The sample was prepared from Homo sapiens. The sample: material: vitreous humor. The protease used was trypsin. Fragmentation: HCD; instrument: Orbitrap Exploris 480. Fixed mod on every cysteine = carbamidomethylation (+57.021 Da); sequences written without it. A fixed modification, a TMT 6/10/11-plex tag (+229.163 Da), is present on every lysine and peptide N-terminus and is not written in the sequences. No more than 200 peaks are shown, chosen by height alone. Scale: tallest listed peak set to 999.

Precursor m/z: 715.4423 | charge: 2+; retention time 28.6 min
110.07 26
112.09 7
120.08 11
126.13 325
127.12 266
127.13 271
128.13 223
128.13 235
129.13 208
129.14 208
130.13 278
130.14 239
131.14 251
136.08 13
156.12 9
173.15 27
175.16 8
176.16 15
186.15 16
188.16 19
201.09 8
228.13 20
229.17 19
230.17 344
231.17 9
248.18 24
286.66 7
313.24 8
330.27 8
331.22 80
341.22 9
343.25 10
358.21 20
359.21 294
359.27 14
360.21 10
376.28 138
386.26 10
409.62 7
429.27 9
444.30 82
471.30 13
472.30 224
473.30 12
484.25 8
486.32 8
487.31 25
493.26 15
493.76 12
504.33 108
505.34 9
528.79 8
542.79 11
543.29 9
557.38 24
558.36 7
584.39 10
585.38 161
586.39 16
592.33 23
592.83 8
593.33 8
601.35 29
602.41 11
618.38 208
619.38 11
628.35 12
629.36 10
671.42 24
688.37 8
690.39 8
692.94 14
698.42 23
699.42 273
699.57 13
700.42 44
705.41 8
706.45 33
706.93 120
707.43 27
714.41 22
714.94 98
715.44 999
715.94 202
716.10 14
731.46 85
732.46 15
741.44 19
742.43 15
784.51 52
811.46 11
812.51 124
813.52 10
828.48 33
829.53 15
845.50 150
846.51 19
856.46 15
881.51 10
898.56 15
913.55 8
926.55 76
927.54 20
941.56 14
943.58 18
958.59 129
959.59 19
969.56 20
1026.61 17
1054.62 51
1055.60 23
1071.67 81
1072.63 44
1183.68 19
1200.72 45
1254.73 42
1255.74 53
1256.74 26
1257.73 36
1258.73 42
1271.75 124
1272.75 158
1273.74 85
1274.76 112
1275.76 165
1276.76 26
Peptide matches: {"EILNINQK": 0.99}
Explained intensity: 77%; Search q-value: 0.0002; Protein match: Complement C2 (C2, P06681); Location: 394-401; Residues the ladder does not order: none
Annotated peaks:
precursor^2+ 715.44
whole tag 230.17
tag reporter 126.13
b1 359.21
tag reporter 130.13
b4 699.42
tag reporter 127.13
tag reporter 127.12
tag reporter 131.14
tag reporter 130.14
tag reporter 128.13
b2 472.30
tag reporter 128.13
tag reporter 129.14
tag reporter 129.13
y3 618.38
precursor^2+ M+1 715.94
b3 585.38
y5 845.50
y1 376.28
y6 958.59
b5 812.51
precursor-NH3^2+ 706.93
y2 504.33
y4 731.46
a2 444.30
y7 1071.67
a1 331.22
b6 926.55
a5 784.51
b4 M+1 700.42
y5-NH3 828.48
y3-NH3 601.35
precursor-NH3^2+ M+1 707.43
y2-NH3 487.31
a3 557.38
LN internal 228.13
y6 M+1 959.59
y5 M+1 846.51
a6 898.56
y4 M+1 732.46
y6-NH3 941.56
b2 M+1 473.30
y3 M+1 619.38
b1 M+1 360.21
whole tag M+1 231.17
y2-H2O 486.32